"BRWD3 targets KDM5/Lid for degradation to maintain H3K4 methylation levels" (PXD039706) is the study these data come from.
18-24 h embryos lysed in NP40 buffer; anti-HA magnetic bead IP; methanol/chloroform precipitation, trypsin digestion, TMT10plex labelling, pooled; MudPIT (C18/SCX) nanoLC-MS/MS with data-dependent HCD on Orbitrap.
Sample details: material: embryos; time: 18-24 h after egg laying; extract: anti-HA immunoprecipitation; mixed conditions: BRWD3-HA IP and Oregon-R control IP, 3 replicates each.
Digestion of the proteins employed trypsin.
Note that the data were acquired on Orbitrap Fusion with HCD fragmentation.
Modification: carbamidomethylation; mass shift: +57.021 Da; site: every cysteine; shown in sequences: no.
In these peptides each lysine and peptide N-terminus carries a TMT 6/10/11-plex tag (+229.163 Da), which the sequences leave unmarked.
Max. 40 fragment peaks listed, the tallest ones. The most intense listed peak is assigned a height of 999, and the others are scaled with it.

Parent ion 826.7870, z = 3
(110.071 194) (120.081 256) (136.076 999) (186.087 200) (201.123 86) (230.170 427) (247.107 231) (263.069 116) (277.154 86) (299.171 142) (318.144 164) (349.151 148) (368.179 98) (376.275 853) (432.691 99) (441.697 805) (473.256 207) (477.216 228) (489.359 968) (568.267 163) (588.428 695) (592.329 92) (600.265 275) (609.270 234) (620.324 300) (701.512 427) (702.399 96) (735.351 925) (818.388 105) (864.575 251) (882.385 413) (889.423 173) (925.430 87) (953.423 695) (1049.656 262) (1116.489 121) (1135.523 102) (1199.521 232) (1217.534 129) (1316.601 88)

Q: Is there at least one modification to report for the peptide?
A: Yes, it is modified: oxidation on M6.

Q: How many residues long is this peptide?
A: Its length is 18 residues.

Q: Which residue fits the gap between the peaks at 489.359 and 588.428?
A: The residue mass of valine (V) is 99.068, which matches the gap of 99.069.

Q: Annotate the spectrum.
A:
  376.275 y1
  489.359 y2
  588.428 y3
  701.512 y4
  864.575 y5
  1049.656 y7
  473.256 b3
  620.324 b4
  735.351 b5
  882.385 b6
  953.423 b7
  1116.489 b8
  1217.534 b9
  1316.601 b10
  818.388 b6-64
  889.423 b7-64
  1199.521 b9-18
  592.329 a4
  925.430 a7
  186.087 int. GQ
  201.123 int. TV
  263.069 int. DM[Oxidation]
  277.154 int. YL
  299.171 int. LGQ
  349.151 int. GQY
  120.081 imm F
  136.076 imm Y
  230.170 cleaved tag

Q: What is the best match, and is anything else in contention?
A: DAGFDM[Oxidation]AYTVLGQYLVLK
Reliability: secure

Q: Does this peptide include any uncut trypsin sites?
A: No site was missed.

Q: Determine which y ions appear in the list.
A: y1, y2, y3, y4, y5 and y7.

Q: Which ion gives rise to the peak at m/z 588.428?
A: m/z 588.428 is labelled y3, which refers to the last 3 residues (VLK), charge 1+.